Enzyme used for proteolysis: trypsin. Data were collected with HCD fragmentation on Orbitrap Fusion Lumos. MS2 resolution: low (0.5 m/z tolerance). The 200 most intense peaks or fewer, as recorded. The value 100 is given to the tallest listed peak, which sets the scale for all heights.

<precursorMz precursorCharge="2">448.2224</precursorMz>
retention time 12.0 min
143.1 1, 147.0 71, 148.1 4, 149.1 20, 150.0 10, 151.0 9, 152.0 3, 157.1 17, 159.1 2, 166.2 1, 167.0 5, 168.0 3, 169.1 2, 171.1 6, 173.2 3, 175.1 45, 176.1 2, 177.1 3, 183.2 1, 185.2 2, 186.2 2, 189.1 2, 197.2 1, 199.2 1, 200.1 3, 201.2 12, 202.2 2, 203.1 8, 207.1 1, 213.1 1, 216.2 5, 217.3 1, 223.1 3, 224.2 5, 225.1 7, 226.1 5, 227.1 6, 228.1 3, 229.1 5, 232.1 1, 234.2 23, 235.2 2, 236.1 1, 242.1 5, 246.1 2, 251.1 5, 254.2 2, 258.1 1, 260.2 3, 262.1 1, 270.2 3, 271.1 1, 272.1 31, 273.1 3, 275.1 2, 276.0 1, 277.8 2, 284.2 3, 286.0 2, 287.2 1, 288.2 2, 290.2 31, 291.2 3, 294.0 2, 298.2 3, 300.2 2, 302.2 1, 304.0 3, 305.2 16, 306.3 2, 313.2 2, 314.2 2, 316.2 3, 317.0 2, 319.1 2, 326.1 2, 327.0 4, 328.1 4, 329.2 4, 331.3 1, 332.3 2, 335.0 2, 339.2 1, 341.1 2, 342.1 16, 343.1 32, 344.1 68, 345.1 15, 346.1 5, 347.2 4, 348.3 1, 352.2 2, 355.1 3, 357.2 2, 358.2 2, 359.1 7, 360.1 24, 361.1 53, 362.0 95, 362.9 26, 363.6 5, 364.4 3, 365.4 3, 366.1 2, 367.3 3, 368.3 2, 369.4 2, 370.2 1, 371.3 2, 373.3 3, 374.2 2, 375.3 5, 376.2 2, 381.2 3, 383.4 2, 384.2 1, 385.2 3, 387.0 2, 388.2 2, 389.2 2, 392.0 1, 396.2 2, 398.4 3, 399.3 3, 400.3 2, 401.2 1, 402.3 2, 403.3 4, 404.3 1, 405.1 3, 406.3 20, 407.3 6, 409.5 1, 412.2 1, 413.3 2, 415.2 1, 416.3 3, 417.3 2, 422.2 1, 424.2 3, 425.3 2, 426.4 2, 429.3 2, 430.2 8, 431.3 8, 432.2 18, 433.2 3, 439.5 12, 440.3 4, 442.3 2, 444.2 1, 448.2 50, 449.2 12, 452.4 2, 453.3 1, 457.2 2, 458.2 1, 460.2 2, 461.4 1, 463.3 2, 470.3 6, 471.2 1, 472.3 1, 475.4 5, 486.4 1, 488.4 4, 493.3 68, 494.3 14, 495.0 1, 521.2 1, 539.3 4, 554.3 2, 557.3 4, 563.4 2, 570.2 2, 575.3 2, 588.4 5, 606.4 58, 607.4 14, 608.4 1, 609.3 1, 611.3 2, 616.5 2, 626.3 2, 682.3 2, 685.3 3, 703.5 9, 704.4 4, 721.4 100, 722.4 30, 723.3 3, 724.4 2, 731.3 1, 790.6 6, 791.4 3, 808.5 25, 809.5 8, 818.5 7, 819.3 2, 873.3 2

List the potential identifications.
1. SSDLSTASK (99%)

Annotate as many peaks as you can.
147.0,a2 or y1
157.1,b2-H2O
175.1,b2
216.2,y2-H2O
234.2,y2
272.1,b3-H2O
288.2,y3-NH3
290.2,b3
305.2,y3
385.2,b4-H2O
403.3,b4
404.3,b4+i
406.3,y4
407.3,y4+i
439.5,precursor-H2O^2
493.3,y5
494.3,y5+i
588.4,y6-H2O
606.4,y6
607.4,y6+i
703.5,y7-H2O
721.4,y7
722.4,y7+i
808.5,y8
809.5,y8+i

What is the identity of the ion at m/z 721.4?
m/z 721.4 is due to y7, that is, the last 7 residues (DLSTASK), charge 1+.

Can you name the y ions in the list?
y2, y3, y4, y5, y6, y7 and y8.

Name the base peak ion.
The ion y7 accounts for m/z 721.4: the last 7 residues (DLSTASK), charge 1+.

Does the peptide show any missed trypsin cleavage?
Count: 0.